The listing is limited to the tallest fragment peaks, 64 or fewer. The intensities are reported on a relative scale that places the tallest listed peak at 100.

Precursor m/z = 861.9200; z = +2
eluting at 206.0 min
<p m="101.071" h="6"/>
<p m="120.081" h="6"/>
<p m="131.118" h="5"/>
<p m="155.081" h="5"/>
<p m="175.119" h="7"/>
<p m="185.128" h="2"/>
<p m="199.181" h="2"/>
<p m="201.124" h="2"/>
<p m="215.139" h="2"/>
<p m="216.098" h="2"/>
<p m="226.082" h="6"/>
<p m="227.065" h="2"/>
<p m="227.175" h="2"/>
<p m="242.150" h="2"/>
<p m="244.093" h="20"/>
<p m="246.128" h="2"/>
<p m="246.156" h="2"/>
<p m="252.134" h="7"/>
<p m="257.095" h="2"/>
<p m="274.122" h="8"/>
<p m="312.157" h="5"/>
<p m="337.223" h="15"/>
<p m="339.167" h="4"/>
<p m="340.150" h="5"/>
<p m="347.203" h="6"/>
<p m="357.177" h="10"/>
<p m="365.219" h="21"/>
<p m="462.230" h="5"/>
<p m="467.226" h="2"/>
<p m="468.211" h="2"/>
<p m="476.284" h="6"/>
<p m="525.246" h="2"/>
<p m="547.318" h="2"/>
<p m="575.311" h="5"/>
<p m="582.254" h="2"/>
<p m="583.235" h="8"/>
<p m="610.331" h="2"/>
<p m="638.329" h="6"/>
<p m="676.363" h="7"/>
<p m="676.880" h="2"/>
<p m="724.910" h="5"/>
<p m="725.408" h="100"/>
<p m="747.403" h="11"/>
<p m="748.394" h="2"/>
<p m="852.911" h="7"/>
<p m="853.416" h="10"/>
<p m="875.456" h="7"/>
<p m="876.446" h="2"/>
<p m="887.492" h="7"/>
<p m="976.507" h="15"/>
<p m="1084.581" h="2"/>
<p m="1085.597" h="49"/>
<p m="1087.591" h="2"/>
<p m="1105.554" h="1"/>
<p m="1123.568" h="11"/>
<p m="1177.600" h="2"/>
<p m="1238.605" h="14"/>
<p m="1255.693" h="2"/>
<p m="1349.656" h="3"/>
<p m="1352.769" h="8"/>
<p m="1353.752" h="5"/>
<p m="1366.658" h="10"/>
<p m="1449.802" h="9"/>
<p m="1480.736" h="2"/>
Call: QDIQDFTQATLDTAR
Chance of being right: 0.99
Close rivals: none
Molecular formula: C72H115N21O28
Calculated monoisotopic mass: 1721.8220 Da
Precursor error: +2.0 ppm
Intensity explained: 40%
Backbone bonds with an ion: 13 of 14
Order taken from the database: Q1-D2
Annotated peaks: 244.09 [b2], 976.51 [y9], 1238.61 [y11], 1123.57 [y10], 747.40 [y7], 853.42 [precursor-H2O++ isotope], 357.18 [b3], 1366.66 [y12], 583.24 [b5-NH3], 175.12 [y1], 875.46 [y8], 676.36 [y6], 852.91 [precursor-H2O++], 101.07 [a1], 226.08 [b2-H2O], 347.20 [y3], 120.08 [imm F], 575.31 [y5], 340.15 [b3-NH3], 462.23 [y4], 339.17 [b3-H2O], 582.25 [b5-H2O], 216.10 [a2], 468.21 [b4-NH3], 227.07 [b2-NH3], 242.15 [internal-IQ], 215.14 [internal-TL], 467.23 [b4-H2O], 246.16 [y2], 1105.55 [y10-H2O]

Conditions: Species of origin: Homo sapiens. Sample details: material: formalin-fixed paraffin-embedded tumor tissue; clinical group: diffuse large B-cell lymphoma; mixed: patient tumor and super-SILAC cell line standard; extract: tryptic peptides, strong anion exchange fractionation. Digestion protease: trypsin. Fragmentation technique: HCD.